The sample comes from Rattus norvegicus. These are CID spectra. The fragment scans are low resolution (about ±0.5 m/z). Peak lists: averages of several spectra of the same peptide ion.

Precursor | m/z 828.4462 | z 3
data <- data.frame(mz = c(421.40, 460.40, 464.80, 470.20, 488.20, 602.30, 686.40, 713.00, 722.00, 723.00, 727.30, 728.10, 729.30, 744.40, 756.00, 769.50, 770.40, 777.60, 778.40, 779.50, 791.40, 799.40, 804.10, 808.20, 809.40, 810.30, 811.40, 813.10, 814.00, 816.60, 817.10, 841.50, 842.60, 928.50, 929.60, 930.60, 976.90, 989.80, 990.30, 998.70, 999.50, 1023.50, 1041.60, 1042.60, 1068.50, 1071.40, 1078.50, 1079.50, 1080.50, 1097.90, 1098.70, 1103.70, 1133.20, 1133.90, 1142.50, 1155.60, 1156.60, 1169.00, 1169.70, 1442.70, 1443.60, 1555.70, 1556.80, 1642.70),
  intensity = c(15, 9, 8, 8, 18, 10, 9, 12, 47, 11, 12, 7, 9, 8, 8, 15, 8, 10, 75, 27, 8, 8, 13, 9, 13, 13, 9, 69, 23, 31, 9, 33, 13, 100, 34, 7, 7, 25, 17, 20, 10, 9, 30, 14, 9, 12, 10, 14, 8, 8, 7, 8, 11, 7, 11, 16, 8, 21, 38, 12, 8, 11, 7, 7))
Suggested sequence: VTASEPLETLGSEGALSPGGVASLLK [probable]
Mods: none; Elemental formula: C108H183N27O39; Calculated mass: 2482.3166 Da; Bond coverage: 11 of 25
Peak identities:
421.40  y9++
460.40  y4
464.80  y10++ or b9++
470.20  b5-H2O
488.20  b5
686.40  b14++
713.00  b15-H2O++ or y16-H2O++
722.00  y16++ or b15++
744.40  y8
769.50  b16-H2O++ or y17-H2O++
778.40  y17++ or b16++
799.40  a8
809.40  b8-H2O
813.10  b17-H2O++
841.50  y9
842.60  y9 iso1
928.50  y10
929.60  y10 iso1
976.90  b21++
998.70  y21++
1023.50  b10-H2O
1041.60  y11
1042.60  y11 iso1
1103.70  b24-H2O++
1133.20  y24-H2O++
1142.50  y24++
1169.00  b25++
1169.70  y13
1442.70  b15 or y16
1555.70  b16
1556.80  b16 iso1
1642.70  b17